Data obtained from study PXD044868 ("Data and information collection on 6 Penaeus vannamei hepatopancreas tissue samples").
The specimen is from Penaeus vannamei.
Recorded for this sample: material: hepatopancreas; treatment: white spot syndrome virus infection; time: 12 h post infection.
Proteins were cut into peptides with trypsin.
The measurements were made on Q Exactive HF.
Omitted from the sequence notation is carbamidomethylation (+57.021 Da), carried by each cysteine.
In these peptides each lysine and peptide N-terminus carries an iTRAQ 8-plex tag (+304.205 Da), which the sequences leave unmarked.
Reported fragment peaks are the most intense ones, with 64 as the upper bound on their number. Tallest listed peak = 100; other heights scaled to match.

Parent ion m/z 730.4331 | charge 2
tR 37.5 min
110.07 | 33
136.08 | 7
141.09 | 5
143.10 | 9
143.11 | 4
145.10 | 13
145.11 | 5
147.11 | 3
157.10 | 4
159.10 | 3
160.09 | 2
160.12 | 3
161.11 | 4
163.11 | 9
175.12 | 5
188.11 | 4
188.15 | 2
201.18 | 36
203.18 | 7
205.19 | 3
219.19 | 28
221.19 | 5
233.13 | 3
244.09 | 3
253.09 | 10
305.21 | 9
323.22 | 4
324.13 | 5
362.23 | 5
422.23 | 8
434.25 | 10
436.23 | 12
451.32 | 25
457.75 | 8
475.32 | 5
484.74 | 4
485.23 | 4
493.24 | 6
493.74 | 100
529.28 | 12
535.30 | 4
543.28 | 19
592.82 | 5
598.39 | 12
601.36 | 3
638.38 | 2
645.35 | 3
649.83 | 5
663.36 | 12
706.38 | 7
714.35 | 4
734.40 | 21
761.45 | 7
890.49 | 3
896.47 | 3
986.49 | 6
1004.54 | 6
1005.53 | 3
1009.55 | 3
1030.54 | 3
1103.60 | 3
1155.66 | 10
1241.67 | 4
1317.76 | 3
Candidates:
1) GLYEELK	strong, 90%
Elemental formula: C53[13C]14H110N14[15N]2O19; Theoretical neutral mass: 1458.8544 Da; Precursor error: -1.9 ppm; Bond coverage: 5 of 6; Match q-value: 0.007; Protein match: Deoxyribose-phosphate aldolase (C7M84_017474, A0A3R7LW04); Residues: 170-176
Annotation: 451.32 (y1), 362.23 (b1), 475.32 (b2), 638.38 (b3), 896.47 (b5), 1009.55 (b6), 136.08 (imm(Y)), 305.21 (tag ion)
Probably co-isolated: ETQAHDVVNEYFK (3+), giving 535.30 (b2), 598.39 (y2), 663.36 (b3), 734.40 (b4), 761.45 (y3), 890.49 (y4), 986.49 (b6), 1103.60 (y6)